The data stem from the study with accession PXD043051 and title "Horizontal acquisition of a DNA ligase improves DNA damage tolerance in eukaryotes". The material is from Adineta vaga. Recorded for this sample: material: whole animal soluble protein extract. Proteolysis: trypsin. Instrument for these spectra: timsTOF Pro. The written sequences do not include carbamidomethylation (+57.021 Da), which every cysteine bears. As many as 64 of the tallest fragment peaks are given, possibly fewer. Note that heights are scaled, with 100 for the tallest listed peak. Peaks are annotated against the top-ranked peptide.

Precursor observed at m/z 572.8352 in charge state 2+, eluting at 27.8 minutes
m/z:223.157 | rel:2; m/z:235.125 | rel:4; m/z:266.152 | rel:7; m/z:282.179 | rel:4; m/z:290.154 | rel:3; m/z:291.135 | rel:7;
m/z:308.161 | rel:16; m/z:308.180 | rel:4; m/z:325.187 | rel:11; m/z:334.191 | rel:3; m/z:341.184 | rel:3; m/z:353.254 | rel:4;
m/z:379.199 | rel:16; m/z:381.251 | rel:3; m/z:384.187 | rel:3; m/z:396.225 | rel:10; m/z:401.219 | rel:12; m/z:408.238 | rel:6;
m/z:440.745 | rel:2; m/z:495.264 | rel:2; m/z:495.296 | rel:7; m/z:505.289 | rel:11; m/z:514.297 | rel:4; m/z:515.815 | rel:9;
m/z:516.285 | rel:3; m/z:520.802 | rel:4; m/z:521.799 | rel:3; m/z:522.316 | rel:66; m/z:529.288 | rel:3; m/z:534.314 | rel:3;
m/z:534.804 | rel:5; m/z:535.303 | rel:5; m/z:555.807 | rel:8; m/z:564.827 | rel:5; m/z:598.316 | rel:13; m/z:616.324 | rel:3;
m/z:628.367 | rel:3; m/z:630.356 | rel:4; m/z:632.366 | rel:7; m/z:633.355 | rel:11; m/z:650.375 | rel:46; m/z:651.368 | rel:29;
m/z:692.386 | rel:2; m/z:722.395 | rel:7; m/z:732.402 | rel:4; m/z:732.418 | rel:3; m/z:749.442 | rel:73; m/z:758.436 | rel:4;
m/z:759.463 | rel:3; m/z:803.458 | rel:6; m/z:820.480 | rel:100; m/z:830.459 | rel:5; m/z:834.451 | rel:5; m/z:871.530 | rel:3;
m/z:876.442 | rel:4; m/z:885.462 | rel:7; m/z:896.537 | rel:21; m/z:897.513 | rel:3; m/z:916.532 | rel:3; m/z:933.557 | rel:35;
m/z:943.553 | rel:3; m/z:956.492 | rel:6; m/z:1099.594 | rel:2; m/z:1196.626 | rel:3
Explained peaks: 522.316 [y4+]; 650.375 [y5+ +Q]; 749.442 [y6+ +V]; 820.480 [y7+ +A]; 933.557 [y8+ +L]; 515.815 [y9++ +P]; 325.187 [b3+ +NPL]; 396.225 [b4+ +A]; 495.296 [b5+ +V]; 408.238 [y3-NH3+]; 505.289 [y4-NH3+]; 732.418 [y6-NH3+]; 803.458 [y7-NH3+]; 916.532 [y8-NH3+]; 308.161 [b3-NH3+]; 379.199 [b4-NH3+]; 282.179 [int(PLA)]; 381.251 [int(PLAV)]
Suggested sequence: NPLAVQPHLR [very high, 99%]
Formula: C51H85N17O13 | Error: +4.0 ppm | Share of listed intensity explained: 63% | Cleavages seen: 6 of 9 | Order not shown by the fragments: P7-R10